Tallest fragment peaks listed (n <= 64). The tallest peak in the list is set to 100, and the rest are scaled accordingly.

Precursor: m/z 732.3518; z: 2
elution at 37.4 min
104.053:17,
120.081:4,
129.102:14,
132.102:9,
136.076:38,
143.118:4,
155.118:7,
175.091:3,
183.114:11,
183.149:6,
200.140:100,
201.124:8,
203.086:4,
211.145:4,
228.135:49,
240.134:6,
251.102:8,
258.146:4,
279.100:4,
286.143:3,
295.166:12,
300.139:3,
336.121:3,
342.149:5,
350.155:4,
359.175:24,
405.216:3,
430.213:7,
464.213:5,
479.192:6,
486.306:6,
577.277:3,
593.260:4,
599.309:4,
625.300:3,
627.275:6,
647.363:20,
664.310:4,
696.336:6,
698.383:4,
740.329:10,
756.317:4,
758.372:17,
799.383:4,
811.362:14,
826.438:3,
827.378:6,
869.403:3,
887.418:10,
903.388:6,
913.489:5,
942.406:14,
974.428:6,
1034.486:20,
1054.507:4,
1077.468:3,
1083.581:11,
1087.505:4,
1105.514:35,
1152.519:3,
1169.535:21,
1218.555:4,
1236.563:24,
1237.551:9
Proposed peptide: NLMAFEKGYDYL [secure]
Mods: none; Molecular formula: C68H98N14O20S; Error: +6.0 ppm; Protein: 2-oxoglutarate oxidoreductase gamma subunit (korG, Q6LXN4); Taxon: Methanococcus maripaludis; Observed mass: 1462.689 Da; Stretches of unproven order: N1-L2, K7-Y9
Peak identities:
104.053:17 <imm(M)>,
120.081:4 <imm(F)>,
129.102:14 <?>,
132.102:9 <y1>,
136.076:38 <imm(Y)>,
143.118:4 <?>,
155.118:7 <?>,
175.091:3 <internal MA-28>,
183.114:11 <?>,
183.149:6 <?>,
200.140:100 <a2>,
201.124:8 <?>,
203.086:4 <internal MA>,
211.145:4 <?>,
228.135:49 <b2>,
240.134:6 <internal EK-18>,
251.102:8 <internal YD-28>,
258.146:4 <internal EK>,
279.100:4 <internal YD>,
286.143:3 <?>,
295.166:12 <y2>,
300.139:3 <?>,
336.121:3 <internal GYD>,
342.149:5 <b3-17>,
350.155:4 <internal MAF>,
359.175:24 <b3>,
405.216:3 <internal FEK>,
430.213:7 <b4>,
464.213:5 <internal KGYD>,
479.192:6 <?>,
486.306:6 <?>,
577.277:3 <b5>,
593.260:4 <?>,
599.309:4 <?>,
625.300:3 <?>,
627.275:6 <?>,
647.363:20 <?>,
664.310:4 <?>,
696.336:6 <?>,
698.383:4 <?>,
740.329:10 <?>,
756.317:4 <?>,
758.372:17 <y6>,
799.383:4 <?>,
811.362:14 <?>,
826.438:3 <?>,
827.378:6 <?>,
869.403:3 <y7-18>,
887.418:10 <y7>,
903.388:6 <?>,
913.489:5 <?>,
942.406:14 <?>,
974.428:6 <?>,
1034.486:20 <y8>,
1054.507:4 <b9>,
1077.468:3 <?>,
1083.581:11 <?>,
1087.505:4 <y9-18>,
1105.514:35 <y9>,
1152.519:3 <?>,
1169.535:21 <b10>,
1218.555:4 <y10-18>,
1236.563:24 <y10>,
1237.551:9 <?>

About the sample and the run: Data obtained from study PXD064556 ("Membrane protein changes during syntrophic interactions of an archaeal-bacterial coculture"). Species in the dataset: Nitratidesulfovibrio vulgaris str. Hildenborough and Methanococcus maripaludis S2. Sample conditions: treatment: monoculture; material: whole cells; medium: CCMA medium, anaerobic, 37 °C; time: stationary phase. Proteolytic enzyme: trypsin. MS2 spectra: HCD, acquired on Orbitrap Exploris 480.